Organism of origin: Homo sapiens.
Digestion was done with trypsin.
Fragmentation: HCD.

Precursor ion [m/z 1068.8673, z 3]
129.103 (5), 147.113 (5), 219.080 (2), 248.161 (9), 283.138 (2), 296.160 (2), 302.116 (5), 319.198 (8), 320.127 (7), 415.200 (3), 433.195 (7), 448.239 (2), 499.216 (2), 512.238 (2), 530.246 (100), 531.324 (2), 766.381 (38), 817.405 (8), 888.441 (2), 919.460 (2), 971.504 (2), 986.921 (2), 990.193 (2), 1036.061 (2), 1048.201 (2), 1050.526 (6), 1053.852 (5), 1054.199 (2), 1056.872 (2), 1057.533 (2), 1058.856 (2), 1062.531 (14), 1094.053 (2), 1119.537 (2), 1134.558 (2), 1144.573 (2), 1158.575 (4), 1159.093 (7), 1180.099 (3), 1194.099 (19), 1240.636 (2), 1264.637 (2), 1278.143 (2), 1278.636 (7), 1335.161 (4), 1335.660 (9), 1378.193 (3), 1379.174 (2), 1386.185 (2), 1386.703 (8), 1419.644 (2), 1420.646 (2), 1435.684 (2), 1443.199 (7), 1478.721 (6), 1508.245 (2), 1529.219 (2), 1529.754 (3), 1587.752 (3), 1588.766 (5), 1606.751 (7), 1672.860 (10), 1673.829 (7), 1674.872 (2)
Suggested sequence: SMTLPSYRPAPLVSGDLRENMAPANSEATK picked at isotope +1 (90%)
Molecular formula: C136H223N39O46S2
Explained intensity: 49%
Bond coverage: 15 of 29
Species: Homo sapiens
Order not shown by the fragments: S1-M2, P5-R8, P9-A10, P11-D16, L17-R18, E19-M21, P23-A24
Peaks accounted for:
| m/z | ion |
|---|---|
| 129.103 | y1-H2O |
| 147.113 | y1 |
| 219.080 | b2 |
| 248.161 | y2 |
| 283.138 | int(PAN) |
| 302.116 | b3-H2O |
| 319.198 | y3 |
| 320.127 | b3 |
| 415.200 | b4-H2O |
| 448.239 | y4 |
| 499.216 | int(PANSE) |
| 766.381 | y14^2+ |
| 817.405 | y8 |
| 888.441 | y9 |
| 971.504 | b18^2+ |
| 1050.526 | y20^2+ |
| 1062.531 | prec-H2O^3+ |
| 1134.558 | y22^2+ |
| 1158.575 | b21^2+ |
| 1194.099 | b22^2+ |
| 1278.143 | b24^2+ |
| 1278.636 | b24^2+ isotope |
| 1335.161 | b25^2+ |
| 1335.660 | b25^2+ isotope |
| 1386.185 | y26^2+ |
| 1443.199 | b27^2+ |
| 1478.721 | b28^2+ |
| 1672.860 | b16 |